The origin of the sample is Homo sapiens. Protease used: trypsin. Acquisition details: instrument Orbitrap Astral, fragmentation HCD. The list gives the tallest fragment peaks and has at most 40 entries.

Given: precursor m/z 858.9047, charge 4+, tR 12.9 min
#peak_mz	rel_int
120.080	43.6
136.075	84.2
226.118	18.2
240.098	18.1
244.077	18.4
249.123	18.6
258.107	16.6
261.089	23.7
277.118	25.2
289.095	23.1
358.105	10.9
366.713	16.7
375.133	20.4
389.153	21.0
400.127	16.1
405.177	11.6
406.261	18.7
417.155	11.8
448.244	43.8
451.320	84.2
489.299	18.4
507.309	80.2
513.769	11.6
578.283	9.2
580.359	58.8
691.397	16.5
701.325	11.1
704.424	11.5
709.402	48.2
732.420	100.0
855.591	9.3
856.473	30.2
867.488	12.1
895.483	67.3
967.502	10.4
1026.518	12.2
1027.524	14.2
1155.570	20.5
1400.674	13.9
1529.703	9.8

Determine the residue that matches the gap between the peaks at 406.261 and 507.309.
Subtraction gives 101.048, which matches the residue mass of threonine (T) (101.048).

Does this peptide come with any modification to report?
Yes, it is modified: a TMTpro tag on the N-terminus, carbamidomethylation on C16 and a TMTpro tag on K22.

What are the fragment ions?
451.320 → y(1) +K(tmtpro)
580.359 → y(2) +E
709.402 → y(3) +E
856.473 → y(4) +F
406.261 → b(1) +(tmtpro)-T
507.309 → b(2) +T
732.420 → b(4) +PQ
895.483 → b(5) +Y
1026.518 → b(6) +M
1155.570 → b(7) +E
1529.703 → b(10) +NME
691.397 → y(3)-H2O
967.502 → y(5)-NH3
489.299 → b(2)-H2O
704.424 → a(4)
867.488 → a(5)
226.118 → int. PQ
240.098 → int. EQ-H2O
249.123 → int. FE-CO
258.107 → int. EQ
261.089 → int. ME
277.118 → int. FE
289.095 → int. QC(cam)
375.133 → int. MEN
405.177 → int. FEQ
417.155 → int. QC(cam)Q
120.080 → imm F
136.075 → imm Y
1027.524 → b(6) M+1

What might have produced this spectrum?
- (tmtpro)-TTPQYMENMEQVFEQC(cam)QQFEEK(tmtpro), probability 99%

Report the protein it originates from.
Protein kinase C and casein kinase substrate in neurons protein 1 (PACSIN1, Q9BY11), residues 219 to 240.

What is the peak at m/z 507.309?
m/z 507.309, ion b(2), the first 2 residues (TT), charge 1+.